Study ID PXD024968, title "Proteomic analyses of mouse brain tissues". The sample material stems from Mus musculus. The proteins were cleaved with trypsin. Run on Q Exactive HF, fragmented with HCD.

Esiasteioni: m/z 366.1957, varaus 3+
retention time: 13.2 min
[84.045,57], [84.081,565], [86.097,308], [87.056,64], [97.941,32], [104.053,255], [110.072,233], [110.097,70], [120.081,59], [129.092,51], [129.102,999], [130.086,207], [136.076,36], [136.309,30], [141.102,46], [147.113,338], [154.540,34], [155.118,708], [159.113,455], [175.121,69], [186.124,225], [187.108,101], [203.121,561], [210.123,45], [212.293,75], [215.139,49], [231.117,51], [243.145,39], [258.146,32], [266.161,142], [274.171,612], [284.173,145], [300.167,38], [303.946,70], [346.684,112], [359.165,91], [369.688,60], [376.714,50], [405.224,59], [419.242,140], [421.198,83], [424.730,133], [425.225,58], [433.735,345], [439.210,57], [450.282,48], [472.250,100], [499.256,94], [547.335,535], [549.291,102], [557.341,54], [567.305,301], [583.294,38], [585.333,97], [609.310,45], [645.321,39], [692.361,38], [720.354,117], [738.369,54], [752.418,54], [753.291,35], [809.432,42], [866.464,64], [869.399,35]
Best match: VMGGGKPWHK
Confidence: 0.99
Calculated mass: 1095.5648 Da
Precursor mass error: +0.5 ppm
Explained intensity: 48%
Cleavages seen: 7 of 9
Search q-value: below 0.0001
From protein: Cysteine and glycine-rich protein 3 (Csrp3, P50462)
Organism: Mus musculus
Neutral mass: 1095.565 Da
Residues whose order the peaks leave open: G5-K6, P7-W8
Interpreted peaks:
147.11: y1
284.17: y2
567.31: y4
752.42: y6
376.71: y6²⁺
405.22: y7²⁺
866.46: y8
433.74: y8²⁺
499.26: y9²⁺
231.12: b2
129.10: y1-H2O
130.09: y1-NH3
266.16: y2-H2O
549.29: y4-H2O
425.23: y8-NH3²⁺
203.12: a2
243.15: GGK internal
300.17: GGGK internal
421.20: PWH internal
84.08: K-NH3 immonium
104.05: M immonium
110.07: H immonium